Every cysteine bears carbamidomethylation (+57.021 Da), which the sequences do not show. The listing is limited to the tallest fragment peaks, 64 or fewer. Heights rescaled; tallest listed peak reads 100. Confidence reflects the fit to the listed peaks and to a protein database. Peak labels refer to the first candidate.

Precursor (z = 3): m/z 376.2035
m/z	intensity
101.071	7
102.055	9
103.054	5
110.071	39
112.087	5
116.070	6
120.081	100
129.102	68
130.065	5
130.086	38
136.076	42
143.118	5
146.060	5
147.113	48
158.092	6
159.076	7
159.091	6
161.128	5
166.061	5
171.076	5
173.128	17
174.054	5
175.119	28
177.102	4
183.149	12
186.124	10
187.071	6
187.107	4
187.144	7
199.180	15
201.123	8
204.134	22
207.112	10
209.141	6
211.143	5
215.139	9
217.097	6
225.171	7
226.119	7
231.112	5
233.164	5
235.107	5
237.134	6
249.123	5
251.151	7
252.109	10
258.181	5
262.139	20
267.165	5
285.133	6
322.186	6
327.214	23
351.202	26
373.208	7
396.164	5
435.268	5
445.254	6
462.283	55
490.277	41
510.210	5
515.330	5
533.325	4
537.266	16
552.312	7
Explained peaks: 147.113 y1 +K | 373.208 y3 +PE | 187.107 y3²⁺ | 129.102 y1-H2O | 130.086 y1-NH3 | 199.180 a2 | 102.055 imm(E) | 110.071 imm(H) | 120.081 imm(F)
Best match: LLEFHNPEK
Estimated probability: 0.60

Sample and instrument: Species: Neurospora crassa. Experimental condition: strain: FGSC 2489; genotype: wild type; medium: Vogel's salts, pre-grown on 2% sucrose; treatment: glucomannodextrins; dose: 2 mM; time: 2 minute. For digestion, trypsin was used. Instrument = Q Exactive.